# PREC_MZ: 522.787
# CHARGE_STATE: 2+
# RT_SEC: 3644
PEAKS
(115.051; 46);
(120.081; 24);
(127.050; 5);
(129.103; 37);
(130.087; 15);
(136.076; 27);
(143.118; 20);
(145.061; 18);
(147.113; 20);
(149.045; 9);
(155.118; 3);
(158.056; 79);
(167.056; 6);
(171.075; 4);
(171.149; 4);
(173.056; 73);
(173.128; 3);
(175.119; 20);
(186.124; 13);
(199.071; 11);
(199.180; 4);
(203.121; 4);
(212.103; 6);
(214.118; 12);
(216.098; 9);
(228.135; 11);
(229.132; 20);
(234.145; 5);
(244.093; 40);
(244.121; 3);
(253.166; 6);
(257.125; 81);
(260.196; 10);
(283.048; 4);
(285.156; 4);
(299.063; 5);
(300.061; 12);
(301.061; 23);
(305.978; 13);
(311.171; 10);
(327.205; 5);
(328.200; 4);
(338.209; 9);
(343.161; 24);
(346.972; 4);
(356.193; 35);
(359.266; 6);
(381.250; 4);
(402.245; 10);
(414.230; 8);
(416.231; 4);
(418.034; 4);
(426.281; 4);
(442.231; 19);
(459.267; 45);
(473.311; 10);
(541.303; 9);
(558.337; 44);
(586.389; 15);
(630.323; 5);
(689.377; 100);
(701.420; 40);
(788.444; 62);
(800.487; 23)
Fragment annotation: y1 = 175.119, y4 = 402.245, y5 = 459.267, y6 = 558.337, y7 = 689.377, y8 = 788.444, b1 = 158.056, b2 = 257.125, b3 = 356.193, a2 = 229.132, a3 = 328.200, internal GG = 115.051, internal VGG = 214.118, internal GVA = 228.135, internal GGVA = 285.156
Putative peptide: [Carbamyl]-NVVMVGGVAR - probable
Formula: C43H77N15O13S
Calculated monoisotopic mass: 1043.5546 Da
Explained intensity: 47%
Bond coverage: 7 of 9
Observed mass: 1043.559 Da
Stretches of unproven order: G7-A9

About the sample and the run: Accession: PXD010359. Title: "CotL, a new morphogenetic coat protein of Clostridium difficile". The sample originates from Clostridioides difficile 630. Recorded for this sample: strain: 630; material: spores; extract: total spore proteins, urea 8 M. Peptides were generated by digestion with trypsin. Instrument: Q Exactive HF (fragmentation by HCD).